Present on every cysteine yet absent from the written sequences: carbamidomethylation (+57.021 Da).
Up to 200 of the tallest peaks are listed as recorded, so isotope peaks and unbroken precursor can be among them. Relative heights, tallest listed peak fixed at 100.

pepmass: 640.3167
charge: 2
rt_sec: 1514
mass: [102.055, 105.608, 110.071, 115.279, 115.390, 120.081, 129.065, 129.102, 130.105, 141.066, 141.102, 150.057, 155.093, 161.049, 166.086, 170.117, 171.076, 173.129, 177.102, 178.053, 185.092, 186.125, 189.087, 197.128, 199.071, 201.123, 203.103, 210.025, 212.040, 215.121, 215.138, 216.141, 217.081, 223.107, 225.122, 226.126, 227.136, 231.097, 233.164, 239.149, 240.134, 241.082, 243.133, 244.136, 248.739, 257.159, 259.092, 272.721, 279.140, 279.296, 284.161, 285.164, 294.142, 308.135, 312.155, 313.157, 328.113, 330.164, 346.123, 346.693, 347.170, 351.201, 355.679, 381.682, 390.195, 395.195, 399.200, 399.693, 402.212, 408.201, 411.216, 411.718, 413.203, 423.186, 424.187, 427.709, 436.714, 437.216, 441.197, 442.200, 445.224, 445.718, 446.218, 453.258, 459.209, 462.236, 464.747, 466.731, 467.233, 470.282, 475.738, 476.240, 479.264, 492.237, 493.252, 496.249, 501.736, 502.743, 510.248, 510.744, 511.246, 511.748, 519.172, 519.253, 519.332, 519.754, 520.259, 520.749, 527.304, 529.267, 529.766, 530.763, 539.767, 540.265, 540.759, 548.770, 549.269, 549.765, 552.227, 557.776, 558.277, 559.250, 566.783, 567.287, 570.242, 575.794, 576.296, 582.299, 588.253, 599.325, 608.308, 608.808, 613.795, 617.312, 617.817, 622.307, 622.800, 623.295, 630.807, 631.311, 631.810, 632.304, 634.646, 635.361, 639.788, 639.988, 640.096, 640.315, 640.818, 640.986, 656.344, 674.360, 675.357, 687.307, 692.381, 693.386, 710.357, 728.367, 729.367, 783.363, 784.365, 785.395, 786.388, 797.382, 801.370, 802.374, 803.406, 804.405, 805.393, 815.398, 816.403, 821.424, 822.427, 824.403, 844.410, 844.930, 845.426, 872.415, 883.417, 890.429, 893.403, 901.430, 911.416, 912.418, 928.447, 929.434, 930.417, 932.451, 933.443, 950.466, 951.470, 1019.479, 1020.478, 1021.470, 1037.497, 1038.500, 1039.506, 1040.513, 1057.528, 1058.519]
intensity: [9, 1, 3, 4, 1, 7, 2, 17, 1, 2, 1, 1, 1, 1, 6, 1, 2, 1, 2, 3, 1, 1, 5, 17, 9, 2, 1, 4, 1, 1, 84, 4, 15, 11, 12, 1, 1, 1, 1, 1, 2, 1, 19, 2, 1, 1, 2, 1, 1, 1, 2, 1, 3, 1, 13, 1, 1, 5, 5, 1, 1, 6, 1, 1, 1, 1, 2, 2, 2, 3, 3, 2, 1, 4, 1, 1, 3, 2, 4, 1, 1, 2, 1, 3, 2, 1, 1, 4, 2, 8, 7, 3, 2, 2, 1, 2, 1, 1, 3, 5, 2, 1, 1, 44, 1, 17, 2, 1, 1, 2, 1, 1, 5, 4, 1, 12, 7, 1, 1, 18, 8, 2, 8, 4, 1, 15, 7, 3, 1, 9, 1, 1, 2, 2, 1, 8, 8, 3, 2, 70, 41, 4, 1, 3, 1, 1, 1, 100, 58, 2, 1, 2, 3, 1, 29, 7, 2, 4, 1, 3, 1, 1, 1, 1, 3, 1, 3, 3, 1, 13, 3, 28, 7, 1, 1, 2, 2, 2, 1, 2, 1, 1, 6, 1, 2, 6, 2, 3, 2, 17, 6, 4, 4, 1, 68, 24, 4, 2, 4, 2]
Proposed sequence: ELSEEGRQKGF (confidence 0.99)
Mass error: -1.2 ppm
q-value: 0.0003
Measured neutral mass: 1278.619 Da
Residues the ladder does not order: none
Peak labels: 166.086 is y1, 223.107 is y2, 351.201 is y3, 479.264 is y4, 635.361 is y5, 692.381 is y6, 346.693 is y6(2+), 821.424 is y7, 411.216 is y7(2+), 950.466 is y8, 475.738 is y8(2+), 1037.497 is y9, 519.253 is y9(2+), 575.794 is y10(2+), 243.133 is b2, 330.164 is b3, 459.209 is b4, 588.253 is b5, 801.370 is b7, 929.434 is b8, 1057.528 is b9, 529.267 is b9(2+), 557.776 is b10(2+), 462.236 is y4-NH3, 675.357 is y6-NH3, 803.406 is y7-H2O, 804.405 is y7-NH3, 402.212 is y7-H2O(2+), 932.451 is y8-H2O, 933.443 is y8-NH3, 466.731 is y8-H2O(2+), 1019.479 is y9-H2O, 1020.478 is y9-NH3, 510.248 is y9-H2O(2+), 510.744 is y9-NH3(2+), 566.783 is y10-H2O(2+), 225.122 is b2-H2O, 312.155 is b3-H2O, 441.197 is b4-H2O, 570.242 is b5-H2O, 783.363 is b7-H2O, 911.416 is b8-H2O, 520.749 is b9-NH3(2+), 548.770 is b10-H2O(2+), 102.055 is a1, 215.138 is a2, 901.430 is a8, 631.311 is parent-H2O(2+), 640.315 is parent(2+), 173.129 is int. LS-CO, 189.087 is int. SE-CO, 199.071 is int. SE-H2O, 201.123 is int. LS, 217.081 is int. SE, 231.097 is int. EE-CO, 241.082 is int. EE-H2O, 257.159 is int. QK, 259.092 is int. EE, 285.164 is int. RQ, 328.113 is int. SEE-H2O, 346.123 is int. SEE, 470.282 is int. GRQK, 120.081 is imm(F), 216.141 is a2 M+1, 226.126 is b2-H2O M+1, 244.136 is b2 M+1, 313.157 is b3-H2O M+1, 411.718 is y7(2+) M+1, 442.200 is b4-H2O M+1, 467.233 is y8-H2O(2+) M+1, 476.240 is y8(2+) M+1, 511.246 is y9-NH3(2+) M+1, 511.748 is y9-NH3(2+) M+2, 519.754 is y9(2+) M+1, 520.259 is y9(2+) M+2, 529.766 is b9(2+) M+1, 549.269 is b10-H2O(2+) M+1, 558.277 is b10(2+) M+1, 567.287 is y10-H2O(2+) M+1, 576.296 is y10(2+) M+1, 631.810 is parent-H2O(2+) M+1, 640.818 is parent(2+) M+1, 693.386 is y6 M+1, 784.365 is b7-H2O M+1, 802.374 is b7 M+1, 822.427 is y7 M+1, 912.418 is b8-H2O M+1, 951.470 is y8 M+1, 1038.500 is y9 M+1, 1039.506 is y9 M+2, 1040.513 is y9 M+3

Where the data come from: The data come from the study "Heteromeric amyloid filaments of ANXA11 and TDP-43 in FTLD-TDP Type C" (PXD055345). Material from Homo sapiens was analysed. Experimental condition: material: prefrontal cortex, sarkosyl-insoluble filament extract; clinical group: FTLD-TDP type C; extract: sarkosyl-insoluble, chymotrypsin digest; fraction: 1. Digestion was done with chymotrypsin. MS2 spectra: HCD, acquired on Q Exactive Plus.